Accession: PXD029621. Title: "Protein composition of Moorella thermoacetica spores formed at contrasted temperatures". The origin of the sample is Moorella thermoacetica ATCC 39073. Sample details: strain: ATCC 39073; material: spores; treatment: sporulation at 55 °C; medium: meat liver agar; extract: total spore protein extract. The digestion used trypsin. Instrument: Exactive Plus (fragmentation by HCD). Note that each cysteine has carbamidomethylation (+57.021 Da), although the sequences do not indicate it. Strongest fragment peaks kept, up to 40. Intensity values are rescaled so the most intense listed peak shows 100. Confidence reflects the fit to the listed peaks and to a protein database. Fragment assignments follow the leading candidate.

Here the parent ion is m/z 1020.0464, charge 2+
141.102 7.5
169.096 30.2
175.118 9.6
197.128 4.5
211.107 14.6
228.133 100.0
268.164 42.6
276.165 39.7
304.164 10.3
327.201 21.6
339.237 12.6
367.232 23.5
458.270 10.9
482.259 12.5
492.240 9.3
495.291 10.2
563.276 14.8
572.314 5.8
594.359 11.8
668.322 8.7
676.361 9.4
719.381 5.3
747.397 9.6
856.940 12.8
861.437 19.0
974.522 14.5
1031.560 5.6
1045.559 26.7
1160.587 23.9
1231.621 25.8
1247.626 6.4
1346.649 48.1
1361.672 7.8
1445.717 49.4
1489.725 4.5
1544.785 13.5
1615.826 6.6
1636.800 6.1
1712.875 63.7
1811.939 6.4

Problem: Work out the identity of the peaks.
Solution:
b2	228.133
y17	1712.875
y14	1445.717
y13	1346.649
int. VPA	268.164
y2	276.165
int. PA	169.096
y10	1045.559
y12	1231.621
y11	1160.587
int. VPAV	367.232
b3	327.201
y8	861.437
y5	563.276
b2-NH3	211.107
y9	974.522
y15	1544.785
y17 2+	856.940
int. PAVVD	482.259
b6	594.359
b5	495.291
y1	175.118
y7	747.397
y6	676.361
y4	492.240
int. PA-CO	141.102
y16	1615.826
y18	1811.939
int. VP	197.128

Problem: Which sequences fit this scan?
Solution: VQVPAVVDADALNALATDTR
P(correct): 0.99

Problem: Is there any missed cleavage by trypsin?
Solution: The peptide contains none.

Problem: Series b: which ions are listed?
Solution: b2, b3, b5 and b6.

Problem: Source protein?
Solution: Bifunctional NAD(P)H-hydrate repair enzyme Nnr (nnr, Q2RGI2), residues 356 to 375 (other genes whose proteins hold it: 1).